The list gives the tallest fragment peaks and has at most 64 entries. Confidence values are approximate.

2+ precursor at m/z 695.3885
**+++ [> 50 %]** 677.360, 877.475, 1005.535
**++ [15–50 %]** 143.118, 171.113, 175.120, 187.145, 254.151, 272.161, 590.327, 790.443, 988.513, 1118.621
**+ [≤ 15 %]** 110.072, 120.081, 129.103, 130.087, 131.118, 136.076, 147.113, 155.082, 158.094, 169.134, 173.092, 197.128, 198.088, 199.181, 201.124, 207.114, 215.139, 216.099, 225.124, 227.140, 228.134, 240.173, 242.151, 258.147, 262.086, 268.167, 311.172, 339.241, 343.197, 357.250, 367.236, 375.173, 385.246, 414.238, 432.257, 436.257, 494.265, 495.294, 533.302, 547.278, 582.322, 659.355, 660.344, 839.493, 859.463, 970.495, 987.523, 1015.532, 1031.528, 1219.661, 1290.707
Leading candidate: VATLQSLSGTGSLR
Reliability: confident, 99%
Modified residues: none | Monoisotopic mass: 1388.7623 Da | Error: +0.1 ppm | Explained intensity: 81% | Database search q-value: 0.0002 | Residues whose order the peaks leave open: G11-L13
Peak identities: y1 at 175.120, y4 at 432.257, y5 at 533.302, y6 at 590.327, y7 at 677.360, y8 at 790.443, y9 at 877.475, y10 at 1005.535, y11 at 1118.621, y12 at 1219.661, y13 at 1290.707, b2 at 171.113, b3 at 272.161, b4 at 385.246, y1-NH3 at 158.094, y7-H2O at 659.355, y9-H2O at 859.463, y10-H2O at 987.523, y10-NH3 at 988.513, y10-H2O++ at 494.265, b3-H2O at 254.151, b4-H2O at 367.236, b5-H2O at 495.294, b6-H2O at 582.322, a2 at 143.118, a4 at 357.250, internal AT-H2O at 155.082, internal AT at 173.092, internal TL-CO at 187.145, internal TL-H2O at 197.128, internal QS-H2O at 198.088, internal SL at 201.124, internal TL at 215.139, internal QS at 216.099, internal LQ at 242.151, internal LSG at 258.147, internal TLQ at 343.197, internal ATLQ at 414.238

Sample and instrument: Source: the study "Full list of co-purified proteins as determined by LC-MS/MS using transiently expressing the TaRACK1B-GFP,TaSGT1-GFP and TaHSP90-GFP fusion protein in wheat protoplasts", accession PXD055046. The sample was prepared from Triticum aestivum. The sample: material: protoplasts; genotype: transient expression of TaSGT1-GFP; treatment: bait TaSGT1-GFP; time: 16 h after transfection; extract: immunoprecipitation eluate. The protease used was trypsin. Fragmentation = HCD.